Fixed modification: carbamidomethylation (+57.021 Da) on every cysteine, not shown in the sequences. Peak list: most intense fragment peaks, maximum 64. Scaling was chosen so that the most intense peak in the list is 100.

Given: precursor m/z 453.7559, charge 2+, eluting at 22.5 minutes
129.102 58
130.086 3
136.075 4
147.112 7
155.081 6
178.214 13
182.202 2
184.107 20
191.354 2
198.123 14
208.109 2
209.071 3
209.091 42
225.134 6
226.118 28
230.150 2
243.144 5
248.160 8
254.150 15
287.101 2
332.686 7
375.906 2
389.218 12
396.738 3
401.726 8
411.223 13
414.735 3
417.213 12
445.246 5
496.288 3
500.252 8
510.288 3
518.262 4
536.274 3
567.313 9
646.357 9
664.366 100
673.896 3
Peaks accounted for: 147.11 = y1+ +K | 248.16 = y2+ +T | 411.22 = y3+ +Y | 510.29 = y4+ +V | 567.31 = y5+ +G | 664.37 = y6+ +P | 332.69 = y6++ | 396.74 = y7++ +K | 243.14 = b2+ +NK | 496.29 = b5+ +PGV | 129.10 = y1-H2O+ | 130.09 = y1-NH3+ | 230.15 = y2-H2O+ | 646.36 = y6-H2O+ | 225.13 = b2-H2O+ | 226.12 = b2-NH3+ | 445.25 = prec-NH3++ | 155.08 = int PG | 254.15 = int PGV | 417.21 = int PGVY | 518.26 = int PGVYT | 136.08 = Y immonium
Putative peptide: NKPGVYTK
Reliability: 90%
Theoretical neutral mass: 905.4971 Da
Precursor error: +0.2 ppm
Share of listed intensity explained: 69%
Neutral mass: 905.497 Da

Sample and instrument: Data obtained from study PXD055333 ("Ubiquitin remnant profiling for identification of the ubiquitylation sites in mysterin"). This sample is of Homo sapiens origin. The sample: strain: HEK293T; material: cells; genotype: mysterin RING finger mutant (H4014N) overexpression; extract: K-ε-GG ubiquitin remnant peptide enrichment. Digest: trypsin. Instrument = Orbitrap Fusion Lumos; fragmentation = HCD.